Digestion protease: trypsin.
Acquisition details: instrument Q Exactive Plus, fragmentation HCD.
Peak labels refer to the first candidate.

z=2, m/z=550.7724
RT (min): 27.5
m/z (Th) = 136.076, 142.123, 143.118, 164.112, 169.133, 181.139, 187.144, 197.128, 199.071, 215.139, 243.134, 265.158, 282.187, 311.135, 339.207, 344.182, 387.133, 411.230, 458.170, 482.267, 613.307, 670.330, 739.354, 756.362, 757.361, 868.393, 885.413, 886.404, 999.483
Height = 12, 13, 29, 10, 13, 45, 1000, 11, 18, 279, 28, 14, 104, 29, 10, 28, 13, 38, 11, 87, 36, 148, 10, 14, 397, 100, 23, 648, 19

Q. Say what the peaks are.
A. {"y_1": 181.139, "y_2": 282.187, "y_3": 411.230, "y_4": 482.267, "y_5": 613.307, "y_6": 670.330, "y_7": 757.361, "y_8": 886.404, "y_9": 999.483, "b_2": 215.139, "b_3": 344.182, "y_1-NH3": 164.112, "y_2-NH3": 265.158, "y_7-H2O": 739.354, "y_8-H2O": 868.393, "b_2-H2O": 197.128, "a_2": 187.144, "int. LE": 243.134}

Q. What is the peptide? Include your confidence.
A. TLESGMAETR[Label:13C(6)] 99%

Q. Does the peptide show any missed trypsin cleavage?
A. Missed cleavages: none.

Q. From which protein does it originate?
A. Cationic amino acid transporter 3 (SLC7A3, Q8WY07), residues 18 to 27.